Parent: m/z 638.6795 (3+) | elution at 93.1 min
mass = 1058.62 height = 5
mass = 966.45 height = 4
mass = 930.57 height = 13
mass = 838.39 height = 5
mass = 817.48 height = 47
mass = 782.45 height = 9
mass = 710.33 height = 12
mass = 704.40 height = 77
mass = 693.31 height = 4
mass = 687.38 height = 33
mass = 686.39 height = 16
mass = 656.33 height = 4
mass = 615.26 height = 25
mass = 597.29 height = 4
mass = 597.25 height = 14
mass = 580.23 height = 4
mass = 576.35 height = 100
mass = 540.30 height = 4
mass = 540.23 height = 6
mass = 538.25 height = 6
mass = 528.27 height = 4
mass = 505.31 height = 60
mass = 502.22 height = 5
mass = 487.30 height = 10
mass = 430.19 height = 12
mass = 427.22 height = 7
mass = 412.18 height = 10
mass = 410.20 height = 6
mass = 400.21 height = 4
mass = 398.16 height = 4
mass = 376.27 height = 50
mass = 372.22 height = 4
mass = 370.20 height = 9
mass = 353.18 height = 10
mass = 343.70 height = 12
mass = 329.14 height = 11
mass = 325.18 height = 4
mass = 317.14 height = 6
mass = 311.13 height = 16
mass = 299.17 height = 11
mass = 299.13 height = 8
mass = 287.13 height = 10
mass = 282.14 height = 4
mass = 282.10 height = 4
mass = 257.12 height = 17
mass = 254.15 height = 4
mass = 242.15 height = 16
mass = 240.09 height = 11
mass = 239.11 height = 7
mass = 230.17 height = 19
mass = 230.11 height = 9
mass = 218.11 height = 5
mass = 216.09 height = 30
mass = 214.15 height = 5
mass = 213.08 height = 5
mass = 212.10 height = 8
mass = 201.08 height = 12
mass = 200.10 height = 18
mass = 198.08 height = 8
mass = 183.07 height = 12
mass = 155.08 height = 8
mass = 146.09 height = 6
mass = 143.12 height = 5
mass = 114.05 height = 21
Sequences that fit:
#1 (+42.01)-ASQTQGIQQLLQAEK(+229.16) (confidence 99%)
Monoisotopic mass: 1913.0421 Da; Explained intensity: 85%; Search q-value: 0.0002; Source protein: V-type proton ATPase subunit G 2 (Atp6v1g2, Q9WTT4); Residues: 2-16; Protein's organism: Mus musculus; Order not shown by the fragments: Q5-G6, I7-Q8
Peak annotations:
mass = 1058.62 height = 5 id = y(7)
mass = 966.45 height = 4 id = b(9)-H2O
mass = 930.57 height = 13 id = y(6)
mass = 838.39 height = 5 id = b(8)-H2O
mass = 817.48 height = 47 id = y(5)
mass = 782.45 height = 9 id = none
mass = 710.33 height = 12 id = b(7)-H2O
mass = 704.40 height = 77 id = y(4)
mass = 693.31 height = 4 id = none
mass = 687.38 height = 33 id = y(4)-NH3
mass = 686.39 height = 16 id = y(4)-H2O
mass = 656.33 height = 4 id = none
mass = 615.26 height = 25 id = b(6)
mass = 597.29 height = 4 id = none
mass = 597.25 height = 14 id = b(6)-H2O
mass = 580.23 height = 4 id = none
mass = 576.35 height = 100 id = y(3)
mass = 540.30 height = 4 id = none
mass = 540.23 height = 6 id = b(5)-H2O
mass = 538.25 height = 6 id = none
mass = 528.27 height = 4 id = none
mass = 505.31 height = 60 id = y(2)
mass = 502.22 height = 5 id = none
mass = 487.30 height = 10 id = y(2)-H2O
mass = 430.19 height = 12 id = b(4)
mass = 427.22 height = 7 id = internal-QGIQ
mass = 412.18 height = 10 id = b(4)-H2O
mass = 410.20 height = 6 id = none
mass = 400.21 height = 4 id = internal-TQGI
mass = 398.16 height = 4 id = none
mass = 376.27 height = 50 id = y(1)
mass = 372.22 height = 4 id = none
mass = 370.20 height = 9 id = internal-IQQ
mass = 353.18 height = 10 id = none
mass = 343.70 height = 12 id = y(4)-H2O²⁺
mass = 329.14 height = 11 id = b(3)
mass = 325.18 height = 4 id = none
mass = 317.14 height = 6 id = internal-SQT
mass = 311.13 height = 16 id = b(3)-H2O
mass = 299.17 height = 11 id = internal-QGI
mass = 299.13 height = 8 id = internal-SQT-H2O
mass = 287.13 height = 10 id = internal-TQG
mass = 282.14 height = 4 id = none
mass = 282.10 height = 4 id = none
mass = 257.12 height = 17 id = internal-QQ
mass = 254.15 height = 4 id = none
mass = 242.15 height = 16 id = internal-IQ
mass = 240.09 height = 11 id = none
mass = 239.11 height = 7 id = none
mass = 230.17 height = 19 id = cleaved tag
mass = 230.11 height = 9 id = internal-QT
mass = 218.11 height = 5 id = none
mass = 216.09 height = 30 id = internal-SQ
mass = 214.15 height = 5 id = internal-IQ-CO
mass = 213.08 height = 5 id = none
mass = 212.10 height = 8 id = internal-QT-H2O
mass = 201.08 height = 12 id = b(2)
mass = 200.10 height = 18 id = internal-QA
mass = 198.08 height = 8 id = internal-SQ-H2O
mass = 183.07 height = 12 id = b(2)-H2O
mass = 155.08 height = 8 id = none
mass = 146.09 height = 6 id = none
mass = 143.12 height = 5 id = none
mass = 114.05 height = 21 id = b(1)

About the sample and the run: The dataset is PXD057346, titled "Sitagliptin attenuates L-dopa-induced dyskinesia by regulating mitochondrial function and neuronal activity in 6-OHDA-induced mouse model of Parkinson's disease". Taxon: Mus musculus. Protease: trypsin. Tandem mass spectra were obtained on Orbitrap Exploris 240 by means of HCD fragmentation.